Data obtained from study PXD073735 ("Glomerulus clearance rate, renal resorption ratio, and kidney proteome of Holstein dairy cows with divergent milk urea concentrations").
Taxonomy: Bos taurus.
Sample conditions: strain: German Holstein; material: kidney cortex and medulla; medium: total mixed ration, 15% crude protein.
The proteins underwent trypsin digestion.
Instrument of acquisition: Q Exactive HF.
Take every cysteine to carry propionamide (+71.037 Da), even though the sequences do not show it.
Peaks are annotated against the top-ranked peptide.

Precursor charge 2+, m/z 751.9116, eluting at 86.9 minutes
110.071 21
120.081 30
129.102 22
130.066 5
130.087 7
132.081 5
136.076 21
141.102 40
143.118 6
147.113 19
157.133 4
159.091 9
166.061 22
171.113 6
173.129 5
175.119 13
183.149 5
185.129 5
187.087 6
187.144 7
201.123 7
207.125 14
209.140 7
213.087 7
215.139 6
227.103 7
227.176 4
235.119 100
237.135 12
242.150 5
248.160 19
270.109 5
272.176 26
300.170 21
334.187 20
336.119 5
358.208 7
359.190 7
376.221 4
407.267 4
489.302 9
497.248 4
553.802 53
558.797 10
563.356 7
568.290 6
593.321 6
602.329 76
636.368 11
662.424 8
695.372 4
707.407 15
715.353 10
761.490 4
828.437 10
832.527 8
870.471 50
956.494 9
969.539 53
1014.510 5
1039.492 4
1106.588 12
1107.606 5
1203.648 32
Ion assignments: y1 +K 147.113, y2 +T 248.160, y3 +Q 376.221, y4 +L 489.302, y5 +F 636.368, y6 +A 707.407, y7 +Y 870.471, y8 +V 969.539, y9 +H 1106.588, y9++ 553.802, y10 +P 1203.648, y10++ 602.329, y11++ +W 695.372, b2 +IW 300.170, b8 1014.510, y1-H2O 129.102, y1-NH3 130.087, y3-H2O 358.208, y3-NH3 359.190, y10-H2O++ 593.321, a2 272.176, PH-CO internal 207.125, HV-CO internal 209.140, PH internal 235.119, HV internal 237.135, LQ internal 242.150, PHV internal 334.187, PHVY internal 497.248, PHVYA internal 568.290, PHVYAF internal 715.353, immonium H 110.071, immonium F 120.081, immonium Y 136.076, immonium W 159.091
Leading candidate: IWPHVYAFLQTK, 0.99
Elemental formula: C75H107N17O16
Monoisotopic mass: 1501.8082 Da
Mass error: +0.3 ppm
Intensity explained: 75%
Bond coverage: 11 of 11
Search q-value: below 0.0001
Source protein: GTP:AMP phosphotransferase AK3, mitochondrial (AK3, P08760)
Protein positions: 204-215
Organism: Bos taurus
Neutral mass: 1501.809 Da
Stretches of unproven order: none
Another precursor seems to contribute: YGDFGTAAQQPDGLAVVGVFLK [z=3] - b3 336.119, y3 407.267, y5 563.356, y6 662.424, y7 761.490, y8 832.527